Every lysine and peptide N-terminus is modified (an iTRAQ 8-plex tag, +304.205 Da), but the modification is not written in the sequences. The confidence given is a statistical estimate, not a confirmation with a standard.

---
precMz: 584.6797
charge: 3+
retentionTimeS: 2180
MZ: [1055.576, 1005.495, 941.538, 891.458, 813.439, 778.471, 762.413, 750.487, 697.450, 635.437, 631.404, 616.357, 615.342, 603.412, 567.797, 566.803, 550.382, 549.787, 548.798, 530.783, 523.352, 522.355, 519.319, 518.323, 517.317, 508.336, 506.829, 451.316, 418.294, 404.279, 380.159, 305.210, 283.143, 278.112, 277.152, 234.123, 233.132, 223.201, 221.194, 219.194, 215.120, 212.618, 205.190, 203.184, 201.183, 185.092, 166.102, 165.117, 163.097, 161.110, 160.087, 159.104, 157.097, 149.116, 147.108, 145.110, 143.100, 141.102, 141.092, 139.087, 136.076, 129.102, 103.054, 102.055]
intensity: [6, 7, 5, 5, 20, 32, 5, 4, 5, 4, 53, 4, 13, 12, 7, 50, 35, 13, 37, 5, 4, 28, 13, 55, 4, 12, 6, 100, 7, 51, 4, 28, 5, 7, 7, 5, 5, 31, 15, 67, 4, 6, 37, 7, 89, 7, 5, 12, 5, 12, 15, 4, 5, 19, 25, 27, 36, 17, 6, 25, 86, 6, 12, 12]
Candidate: VNLFYNFVK [high]
Calculated monoisotopic mass: 1751.0232 Da
Bond coverage: 8 of 8
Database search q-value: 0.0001
Organism: Acanthochromis polyacanthus
Order not fixed by the main ion series: none
Peaks accounted for:
m/z 136.08: immonium Y
m/z 305.21: cleaved tag
m/z 404.28: b1
m/z 451.32: y1
m/z 518.32: b2
m/z 550.38: y2
m/z 603.41: a3
m/z 631.40: b3
m/z 697.45: y3
m/z 778.47: b4
m/z 941.54: b5
m/z 1055.58: b6

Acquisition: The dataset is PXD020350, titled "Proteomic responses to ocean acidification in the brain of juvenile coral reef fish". The sample under study is from Acanthochromis polyacanthus. Sample details: material: whole brain; time: juvenile, 5 weeks old; extract: protein, tryptic peptides, SCX fractionated; mixed channels: control and elevated CO2 (short-term, long-term, inter-generational) for sensitive and tolerant parental phenotypes. Proteolysis was carried out with trypsin. Which instrument? Q Exactive HF.